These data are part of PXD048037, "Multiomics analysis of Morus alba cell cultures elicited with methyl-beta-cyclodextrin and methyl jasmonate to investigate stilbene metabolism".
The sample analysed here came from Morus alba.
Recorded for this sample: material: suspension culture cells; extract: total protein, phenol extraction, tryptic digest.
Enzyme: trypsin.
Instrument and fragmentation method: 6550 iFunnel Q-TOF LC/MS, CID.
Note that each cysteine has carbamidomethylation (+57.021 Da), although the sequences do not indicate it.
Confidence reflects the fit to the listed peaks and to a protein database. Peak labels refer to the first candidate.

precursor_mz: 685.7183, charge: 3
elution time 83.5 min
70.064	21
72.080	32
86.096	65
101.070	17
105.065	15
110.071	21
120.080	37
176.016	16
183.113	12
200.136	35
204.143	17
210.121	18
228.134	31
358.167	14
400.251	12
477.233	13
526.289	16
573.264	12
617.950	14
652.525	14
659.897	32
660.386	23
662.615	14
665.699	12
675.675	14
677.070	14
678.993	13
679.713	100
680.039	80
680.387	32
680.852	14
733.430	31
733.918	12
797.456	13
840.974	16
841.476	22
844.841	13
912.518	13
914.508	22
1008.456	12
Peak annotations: 659.897 = y12++, 733.430 = y13++ +F, 797.456 = y14++ +Q, 840.974 = y15++ +S, 914.508 = y16++ +F, 228.134 = b2+ +QV, 210.121 = b2-H2O+, 573.264 = b5-NH3+, 101.070 = a1+, 679.713 = parent-H2O+++, 680.039 = parent-NH3+++, 70.064 = immonium P, 72.080 = immonium V, 86.096 = immonium L/I, 110.071 = immonium H, 120.080 = immonium F, 841.476 = y15++ 13C
First choice: QVFSQFGELVHVKIPVGK[Carbamyl] 35% or QVFSQFGELVHVK[Carbamyl]IPVGK 5%
Too few site-determining ions to place the modification firmly.